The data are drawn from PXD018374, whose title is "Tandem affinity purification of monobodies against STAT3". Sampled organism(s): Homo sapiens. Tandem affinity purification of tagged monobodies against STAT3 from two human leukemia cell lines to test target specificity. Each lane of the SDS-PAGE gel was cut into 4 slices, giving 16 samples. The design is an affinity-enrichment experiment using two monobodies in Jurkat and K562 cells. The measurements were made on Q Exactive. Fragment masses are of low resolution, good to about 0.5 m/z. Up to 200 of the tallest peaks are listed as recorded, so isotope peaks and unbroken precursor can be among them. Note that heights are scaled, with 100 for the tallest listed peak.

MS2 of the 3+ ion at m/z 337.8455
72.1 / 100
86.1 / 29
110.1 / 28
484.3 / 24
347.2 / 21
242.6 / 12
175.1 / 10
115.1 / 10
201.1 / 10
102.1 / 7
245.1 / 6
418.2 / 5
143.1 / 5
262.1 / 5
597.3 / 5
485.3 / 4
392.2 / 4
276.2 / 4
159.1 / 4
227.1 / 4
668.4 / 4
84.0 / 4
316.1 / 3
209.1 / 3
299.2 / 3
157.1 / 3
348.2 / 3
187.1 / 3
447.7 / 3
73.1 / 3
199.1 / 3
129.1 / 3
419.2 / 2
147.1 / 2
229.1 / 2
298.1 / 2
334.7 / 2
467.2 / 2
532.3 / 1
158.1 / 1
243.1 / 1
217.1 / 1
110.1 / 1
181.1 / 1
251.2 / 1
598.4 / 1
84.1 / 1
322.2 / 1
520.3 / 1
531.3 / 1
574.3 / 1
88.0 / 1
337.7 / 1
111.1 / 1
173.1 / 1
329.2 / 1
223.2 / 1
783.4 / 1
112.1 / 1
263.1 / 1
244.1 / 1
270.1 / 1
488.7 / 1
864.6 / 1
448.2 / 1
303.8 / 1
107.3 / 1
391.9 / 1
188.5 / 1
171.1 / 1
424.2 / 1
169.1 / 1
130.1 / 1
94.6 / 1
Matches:
#1 LSS[Phospho]LLTAAR - 95%
Modifications: phosphorylation on S3
Chemical formula: C40H75N12O16P
Precursor error: -1.5 ppm
Matched intensity: 20%
Measured neutral mass: 1010.515 Da
Ion assignments:
y1 +R	175.1
y3 2+ +AA	159.1
y4 +T	418.2
b2 +LS	201.1
y1-H2O	157.1
y2-NH3	229.1
b6-H3PO4	597.3
b7-H3PO4	668.4
b7-H3PO4 2+	334.7
imm. L/I	86.1
b6-H3PO4 M+1	598.4